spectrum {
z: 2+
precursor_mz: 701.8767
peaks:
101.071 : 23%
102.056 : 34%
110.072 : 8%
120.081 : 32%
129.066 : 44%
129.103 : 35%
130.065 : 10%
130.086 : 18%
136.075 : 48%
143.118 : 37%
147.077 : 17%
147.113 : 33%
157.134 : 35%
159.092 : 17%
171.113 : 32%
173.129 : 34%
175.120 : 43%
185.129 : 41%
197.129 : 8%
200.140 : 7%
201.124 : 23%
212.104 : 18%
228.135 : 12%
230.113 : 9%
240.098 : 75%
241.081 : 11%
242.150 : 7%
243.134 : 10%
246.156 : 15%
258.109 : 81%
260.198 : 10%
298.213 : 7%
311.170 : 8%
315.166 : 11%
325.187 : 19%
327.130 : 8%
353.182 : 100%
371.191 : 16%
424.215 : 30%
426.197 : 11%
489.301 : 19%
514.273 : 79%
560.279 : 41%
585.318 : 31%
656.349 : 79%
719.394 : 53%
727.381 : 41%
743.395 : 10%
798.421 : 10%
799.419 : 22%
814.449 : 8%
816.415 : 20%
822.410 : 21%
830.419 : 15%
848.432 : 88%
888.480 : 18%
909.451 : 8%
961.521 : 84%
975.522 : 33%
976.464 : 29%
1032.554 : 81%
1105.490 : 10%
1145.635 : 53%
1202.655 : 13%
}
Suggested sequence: EQLALETETQLK - 0.99
PTMs: none
Calculated mass: 1401.7351 Da
Precursor error: +2.7 ppm
Cleavages seen: 8 of 11
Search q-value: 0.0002
From protein: Paraflagellar rod component Par4, putative (Tb05.45E22.830, Q57Z01)
Protein positions: 517-528
Organism: Trypanosoma brucei
Neutral mass: 1401.739 Da
Order not fixed by the main ion series: E1-Q2, T7-E8, T9-Q10
Fragment ions: 147.113 y1 | 260.198 y2 | 489.301 y4 | 719.394 y6 | 848.432 y7 | 961.521 y8 | 1032.554 y9 | 1145.635 y10 | 258.109 b2 | 371.191 b3 | 129.103 y1-H2O | 130.086 y1-NH3 | 830.419 y7-H2O | 240.098 b2-H2O | 241.081 b2-NH3 | 353.182 b3-H2O | 424.215 b4-H2O | 102.056 a1 | 230.113 a2 | 157.134 LA-CO internal | 185.129 LA internal | 242.150 QL internal | 243.134 LE internal | 298.213 LAL internal | 101.071 Imm-Q

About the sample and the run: Sampled organism(s): Trypanosoma brucei. Experimental condition: material: cells; time: bloodstream form. Proteins were subjected to digestion with trypsin. Acquisition instrument: Q Exactive. Fragment peaks have been charge-reduced to 1+ wherever their charge could be determined.